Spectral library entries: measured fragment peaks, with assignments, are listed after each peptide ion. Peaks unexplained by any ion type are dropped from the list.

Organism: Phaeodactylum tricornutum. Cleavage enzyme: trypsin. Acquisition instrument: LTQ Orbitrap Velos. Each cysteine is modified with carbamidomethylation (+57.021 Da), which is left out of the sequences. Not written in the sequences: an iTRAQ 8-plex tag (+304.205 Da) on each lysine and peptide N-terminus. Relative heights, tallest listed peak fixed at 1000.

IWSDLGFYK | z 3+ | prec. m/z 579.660
1. '136.076': 403 <imm. Y>
2. '159.093': 86 <imm. W>
3. '177.102': 118 <int(GF-CO)>
4. '201.122': 68 <int(DL-CO)>
5. '205.097': 76 <int(GF)>
6. '229.117': 102 <int(DL)>
7. '305.211': 175 <tag ion>
8. '307.692': 227 <y2^2+>
9. '418.294': 342 <b1>
10. '451.316': 1000 <y1>
11. '466.286': 322 <y5^2+>
12. '573.666': 84 <precursor-H2O^3+>
13. '604.370': 159 <b2>
14. '614.379': 707 <y2>
15. '761.447': 150 <y3>
16. '806.431': 453 <b4>
17. '818.475': 408 <y4>
18. '919.518': 142 <b5>
19. '976.538': 645 <b6>
20. '1123.609': 308 <b7>
Confidence: 0.90